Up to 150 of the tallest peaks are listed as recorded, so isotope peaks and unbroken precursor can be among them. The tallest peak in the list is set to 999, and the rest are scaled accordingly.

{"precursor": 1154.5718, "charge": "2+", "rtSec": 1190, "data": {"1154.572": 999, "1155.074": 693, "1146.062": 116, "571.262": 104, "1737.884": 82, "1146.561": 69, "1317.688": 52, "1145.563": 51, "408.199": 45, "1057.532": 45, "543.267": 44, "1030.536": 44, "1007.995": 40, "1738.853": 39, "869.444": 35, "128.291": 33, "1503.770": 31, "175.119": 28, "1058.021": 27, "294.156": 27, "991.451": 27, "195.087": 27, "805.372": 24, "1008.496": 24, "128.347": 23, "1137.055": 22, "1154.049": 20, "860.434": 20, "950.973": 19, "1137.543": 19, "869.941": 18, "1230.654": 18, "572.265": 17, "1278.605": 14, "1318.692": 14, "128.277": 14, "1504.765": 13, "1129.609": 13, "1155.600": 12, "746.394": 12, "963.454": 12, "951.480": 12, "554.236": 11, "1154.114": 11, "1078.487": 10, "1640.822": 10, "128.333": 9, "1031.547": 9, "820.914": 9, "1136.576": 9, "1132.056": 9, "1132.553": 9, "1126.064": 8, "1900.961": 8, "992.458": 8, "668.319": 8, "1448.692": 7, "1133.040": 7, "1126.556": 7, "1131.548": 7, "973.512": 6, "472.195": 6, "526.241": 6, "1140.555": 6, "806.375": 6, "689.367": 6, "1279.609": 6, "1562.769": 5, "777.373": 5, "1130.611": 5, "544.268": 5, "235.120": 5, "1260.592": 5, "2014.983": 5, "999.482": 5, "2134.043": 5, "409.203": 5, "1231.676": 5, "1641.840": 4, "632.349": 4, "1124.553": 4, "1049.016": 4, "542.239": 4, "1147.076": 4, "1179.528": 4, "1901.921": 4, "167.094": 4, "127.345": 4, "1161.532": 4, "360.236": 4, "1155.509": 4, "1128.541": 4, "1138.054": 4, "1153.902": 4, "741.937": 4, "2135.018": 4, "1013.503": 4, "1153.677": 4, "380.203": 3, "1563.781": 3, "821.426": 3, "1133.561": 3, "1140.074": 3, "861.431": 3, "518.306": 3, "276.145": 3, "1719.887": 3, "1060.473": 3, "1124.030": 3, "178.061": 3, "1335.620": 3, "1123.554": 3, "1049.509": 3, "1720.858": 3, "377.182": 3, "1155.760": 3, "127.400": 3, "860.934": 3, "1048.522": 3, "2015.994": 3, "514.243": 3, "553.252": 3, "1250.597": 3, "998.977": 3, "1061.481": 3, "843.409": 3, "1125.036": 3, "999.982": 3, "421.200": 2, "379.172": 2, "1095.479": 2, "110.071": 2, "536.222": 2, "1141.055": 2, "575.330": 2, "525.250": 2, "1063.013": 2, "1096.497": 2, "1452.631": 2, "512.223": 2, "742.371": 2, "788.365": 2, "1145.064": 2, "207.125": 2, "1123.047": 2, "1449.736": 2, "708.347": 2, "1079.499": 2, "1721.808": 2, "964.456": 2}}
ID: GHVNYPHWSTVGLNGGGGGTGKR (99%)
Modifications: none
Formula: C100H150N34O30
Precursor mass error: +1.4 ppm
Bond coverage: 20 of 22
Protein: alpha-L-fucosidase (Amuc_0392, B2UNB9)
Position in protein: 262-284
Residues the ladder does not order: G19-T20, G21-K22
Peaks accounted for: 175.12 y1 | 360.24 y3 | 518.31 y5 | 575.33 y6 | 632.35 y7 | 689.37 y8 | 746.39 y9 | 860.43 y10 | 973.51 y11 | 1030.54 y12 | 1129.61 y13 | 1230.65 y14 | 1317.69 y15 | 1503.77 y16 | 1640.82 y17 | 820.91 y17 2+ | 1737.88 y18 | 869.44 y18 2+ | 1900.96 y19 | 950.97 y19 2+ | 2014.98 y20 | 1008.00 y20 2+ | 1057.53 y21 2+ | 1126.06 y22 2+ | 195.09 b2 | 294.16 b3 | 408.20 b4 | 571.26 b5 | 668.32 b6 | 805.37 b7 | 991.45 b8 | 1078.49 b9 | 1179.53 b10 | 1278.61 b11 | 1335.62 b12 | 1448.69 b13 | 1562.77 b14 | 2134.04 b22 | 843.41 y10-NH3 | 1013.50 y12-NH3 | 1719.89 y18-H2O | 1720.86 y18-NH3 | 998.98 y20-H2O 2+ | 999.48 y20-NH3 2+ | 1048.52 y21-H2O 2+ | 1049.02 y21-NH3 2+ | 276.15 b3-H2O | 553.25 b5-H2O | 554.24 b5-NH3 | 1060.47 b9-H2O | 1161.53 b10-H2O | 1260.59 b11-H2O | 167.09 a2 | 380.20 a4 | 543.27 a5 | 963.45 a8 | 1145.56 precursor-H2O 2+ | 1146.06 precursor-NH3 2+ | 1154.57 precursor 2+ | 207.13 int PH-CO | 235.12 int PH | 377.18 int VNY | 421.20 int PHW | 512.22 int NYPH | 514.24 int HVNY | 708.35 int PHWSTV | 110.07 immonium H | 409.20 b4 isotope | 544.27 a5 isotope | 572.27 b5 isotope | 806.38 b7 isotope | 861.43 y10 isotope | 869.94 y18 2+ isotope | 951.48 y19 2+ isotope | 964.46 a8 isotope | 992.46 b8 isotope | 999.98 y20-NH3 2+ isotope | 1008.50 y20 2+ isotope | 1031.55 y12 isotope | 1049.51 y21-NH3 2+ isotope | 1061.48 b9-H2O isotope | 1079.50 b9 isotope | 1126.56 y22 2+ isotope | 1130.61 y13 isotope | 1146.56 precursor-NH3 2+ isotope | 1155.07 precursor 2+ isotope | 1279.61 b11 isotope | 1318.69 y15 isotope | 1504.77 y16 isotope | 1563.78 b14 isotope | 2015.99 y20 isotope

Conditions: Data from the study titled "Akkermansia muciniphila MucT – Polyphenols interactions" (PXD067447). Taxonomy: Akkermansia muciniphila ATCC BAA-835. Experimental condition: strain: MucT (ATCC BAA-835); material: cells; medium: basal medium; treatment: vehicle control; time: 21 h. Proteolytic enzyme: trypsin. Instrument: Orbitrap Exploris 480, HCD.